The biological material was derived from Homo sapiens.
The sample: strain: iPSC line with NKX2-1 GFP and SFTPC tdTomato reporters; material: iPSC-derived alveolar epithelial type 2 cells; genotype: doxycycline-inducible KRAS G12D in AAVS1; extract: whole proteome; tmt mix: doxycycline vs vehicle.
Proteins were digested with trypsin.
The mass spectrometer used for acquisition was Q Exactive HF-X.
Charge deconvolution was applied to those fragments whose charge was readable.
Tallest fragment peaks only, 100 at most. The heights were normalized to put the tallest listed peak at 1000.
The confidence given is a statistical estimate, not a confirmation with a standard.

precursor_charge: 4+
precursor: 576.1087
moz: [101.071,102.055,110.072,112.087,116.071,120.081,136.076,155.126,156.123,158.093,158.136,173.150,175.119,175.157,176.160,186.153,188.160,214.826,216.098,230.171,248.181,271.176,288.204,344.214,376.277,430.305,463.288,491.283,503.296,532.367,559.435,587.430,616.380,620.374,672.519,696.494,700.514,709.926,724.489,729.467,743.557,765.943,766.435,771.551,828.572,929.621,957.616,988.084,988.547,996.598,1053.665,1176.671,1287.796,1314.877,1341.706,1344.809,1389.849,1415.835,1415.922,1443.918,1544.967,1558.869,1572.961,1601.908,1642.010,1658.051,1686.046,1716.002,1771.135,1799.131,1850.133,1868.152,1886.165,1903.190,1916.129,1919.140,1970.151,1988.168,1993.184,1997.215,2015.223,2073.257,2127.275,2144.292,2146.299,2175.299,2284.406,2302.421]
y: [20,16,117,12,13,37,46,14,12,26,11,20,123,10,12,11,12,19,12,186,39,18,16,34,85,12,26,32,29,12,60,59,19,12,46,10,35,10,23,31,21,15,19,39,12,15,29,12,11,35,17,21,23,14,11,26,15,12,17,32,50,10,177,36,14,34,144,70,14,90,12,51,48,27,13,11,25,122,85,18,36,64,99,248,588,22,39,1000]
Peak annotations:
whole tag: 230.171
b8: 1572.961
b9: 1686.046
y1: 175.119
b10: 1799.131
a1: 559.435
b1: 587.430
b11-18: 1868.152
a8: 1544.967
b11: 1886.165
a2: 672.519
b3: 771.551
y12: 1601.908
b2: 700.514
a9: 1658.051
b7: 1443.918
y6: 729.467
y4: 503.296
b5: 957.616
y1-17: 158.093
y9: 1344.809
a3: 743.557
imm Q: 101.071
y5: 616.380
y2-17: 271.176
a7: 1415.922
y2: 288.204
imm E: 102.055
a5: 929.621
y11^2+: 765.943
b6: 1314.877
a10: 1771.135
b4: 828.572
imm R-17: 112.087
First choice: [TMT6plex]-K[TMT6plex]LAGEK[TMT6plex]EELLSQIR (prob. 99%)
Modified residues: a TMT 6/10/11-plex tag on the N-terminus, a TMT 6/10/11-plex tag on K1 and a TMT 6/10/11-plex tag on K6; Molecular formula: C94[13C]12H184N23[15N]3O29; Monoisotopic mass: 2300.4036 Da; Mass error: +0.9 ppm; Explained intensity: 32%; Cleavages seen: 13 of 13; Protein match: Leucine-rich repeat flightless-interacting protein 2 (LRRFIP2, Q9Y608); Species: Homo sapiens; Measured neutral mass: 2300.406 Da